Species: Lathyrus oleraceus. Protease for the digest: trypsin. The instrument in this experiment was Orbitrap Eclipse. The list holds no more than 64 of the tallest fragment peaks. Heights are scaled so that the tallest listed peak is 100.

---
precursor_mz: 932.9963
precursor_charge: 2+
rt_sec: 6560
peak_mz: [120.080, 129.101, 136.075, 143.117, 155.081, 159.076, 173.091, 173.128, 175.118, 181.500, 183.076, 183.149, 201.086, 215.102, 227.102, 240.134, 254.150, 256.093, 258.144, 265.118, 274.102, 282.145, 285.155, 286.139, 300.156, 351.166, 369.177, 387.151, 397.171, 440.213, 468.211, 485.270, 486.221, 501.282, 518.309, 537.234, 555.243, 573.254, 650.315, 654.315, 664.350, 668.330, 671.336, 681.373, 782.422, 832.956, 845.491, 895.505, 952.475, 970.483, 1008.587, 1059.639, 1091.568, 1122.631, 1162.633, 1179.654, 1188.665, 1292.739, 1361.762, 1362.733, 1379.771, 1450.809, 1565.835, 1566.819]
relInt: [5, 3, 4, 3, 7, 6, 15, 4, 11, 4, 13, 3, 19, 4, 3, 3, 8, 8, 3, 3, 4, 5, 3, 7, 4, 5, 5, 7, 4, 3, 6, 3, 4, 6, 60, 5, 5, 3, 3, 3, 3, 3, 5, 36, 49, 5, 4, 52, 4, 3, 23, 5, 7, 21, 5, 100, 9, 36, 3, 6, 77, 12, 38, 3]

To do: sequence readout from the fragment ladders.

The precursor's neutral mass is 1863.978 Da, given m/z 932.9963 and charge 2+.

y ladder from the C-terminus, baseline water + proton = 19.018:
y1 175.118: +156.100 = R
y(n) 518.309: +343.191 = a gap, not read here
y(n) 681.373: +163.064 = Y
y(n) 782.422: +101.049 = T
y(n) 895.505: +113.083 = L/I
y(n) 1008.587: +113.082 = L/I
y(n) 1122.631: +114.044 = N
y(n) 1179.654: +57.023 = G
y(n) 1292.739: +113.085 = L/I
y(n) 1379.771: +87.032 = S
y(n) 1450.809: +71.038 = A
y(n) 1565.835: +115.026 = maybe D
Last y -> MH+ (whole peptide): 299.15 = a mass that would fit L/I + W

In the b series, reading runs from the N-terminus and begins at a proton (1.007):
b2 201.086: +200.079 = a mass that would fit A + E
b3 300.156: +99.070 = V
b(n) 486.221: +186.065 = a mass that would fit W, or A + D, or E + G
b(n) 573.254: +87.033 = S
b(n) 970.483: +397.229 = a gap, not read here

The steps fix <200.079>V<115.026>ASLGNLLTY<343.191>R, where a mass stands for residues that they leave open. Mass does not tell L from I, so L stands for either.

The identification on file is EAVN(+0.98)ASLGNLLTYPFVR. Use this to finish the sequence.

EA accounts for the 200.079 gap (calc. 200.080).
N(+0.98) accounts for the 115.026 gap (calc. 115.027).
PFV accounts for the 343.191 gap (calc. 343.190).
Total: 1863.973 Da calculated, 1863.978 Da from the precursor.

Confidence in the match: firm, 99%
Matched peaks:
120.08 → immonium F
136.08 → immonium Y
159.08 → internal AS
173.09 → a2
175.12 → y1
183.08 → b2-H2O
201.09 → b2
215.10 → internal VN(+0.98)
240.13 → internal SLG-H2O
256.09 → internal N(+0.98)AS-H2O
258.14 → internal SLG
265.12 → internal TY
274.10 → internal N(+0.98)AS
282.15 → b3-H2O
285.16 → internal LGN
286.14 → internal AVN(+0.98)
300.16 → b3
397.17 → b4-H2O
468.21 → b5-H2O
486.22 → b5
501.28 → y4-NH3
518.31 → y4
555.24 → b6-H2O
573.25 → b6
664.35 → y5-NH3
668.33 → b7-H2O
681.37 → y5
782.42 → y6
832.96 → y15^2
895.51 → y7
952.48 → b10-H2O
970.48 → b10
1008.59 → y8
1122.63 → y9
1162.63 → y10-NH3
1179.65 → y10
1292.74 → y11
1361.76 → y12-H2O
1362.73 → y12-NH3
1379.77 → y12
1450.81 → y13
1565.84 → y14